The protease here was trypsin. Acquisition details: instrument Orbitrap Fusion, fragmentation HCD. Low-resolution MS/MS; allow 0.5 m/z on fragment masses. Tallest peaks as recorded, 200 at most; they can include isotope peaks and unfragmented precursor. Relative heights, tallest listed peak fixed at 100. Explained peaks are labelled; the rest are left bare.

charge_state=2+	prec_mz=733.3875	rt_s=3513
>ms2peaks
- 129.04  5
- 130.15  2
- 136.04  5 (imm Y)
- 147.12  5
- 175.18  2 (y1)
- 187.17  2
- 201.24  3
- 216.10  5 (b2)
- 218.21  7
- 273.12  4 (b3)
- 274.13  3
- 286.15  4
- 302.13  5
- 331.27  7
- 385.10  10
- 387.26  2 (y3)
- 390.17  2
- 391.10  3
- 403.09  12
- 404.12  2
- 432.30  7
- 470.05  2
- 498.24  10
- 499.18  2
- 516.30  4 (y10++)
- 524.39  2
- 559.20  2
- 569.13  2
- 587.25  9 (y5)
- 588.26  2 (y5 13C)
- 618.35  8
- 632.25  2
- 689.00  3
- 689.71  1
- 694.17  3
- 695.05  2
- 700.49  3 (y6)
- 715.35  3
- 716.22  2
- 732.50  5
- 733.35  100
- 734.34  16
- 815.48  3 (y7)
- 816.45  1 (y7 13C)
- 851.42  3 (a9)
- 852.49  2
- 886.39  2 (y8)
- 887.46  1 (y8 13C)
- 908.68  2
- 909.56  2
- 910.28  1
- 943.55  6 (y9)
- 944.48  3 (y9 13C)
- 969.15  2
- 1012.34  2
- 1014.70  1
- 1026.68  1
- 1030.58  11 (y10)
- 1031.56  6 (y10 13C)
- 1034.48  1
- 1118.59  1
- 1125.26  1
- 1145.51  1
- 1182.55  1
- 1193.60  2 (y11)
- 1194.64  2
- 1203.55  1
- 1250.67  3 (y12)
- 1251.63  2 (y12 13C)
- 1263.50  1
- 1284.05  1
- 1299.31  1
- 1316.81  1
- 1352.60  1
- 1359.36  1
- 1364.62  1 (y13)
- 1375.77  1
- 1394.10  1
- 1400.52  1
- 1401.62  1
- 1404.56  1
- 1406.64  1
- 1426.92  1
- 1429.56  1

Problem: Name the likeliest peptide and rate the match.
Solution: TNGYSGADISIIVR
Confidence: confident

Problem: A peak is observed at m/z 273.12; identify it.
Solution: m/z 273.12 represents b3, namely the first 3 residues (TNG), charge 1+.

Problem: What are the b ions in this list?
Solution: b2 and b3.

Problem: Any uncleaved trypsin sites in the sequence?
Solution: No.

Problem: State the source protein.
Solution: vesicle-fusing ATPase (vps4b.L, Q6DJK7), residues 332 to 345 (shared; other genes: 2).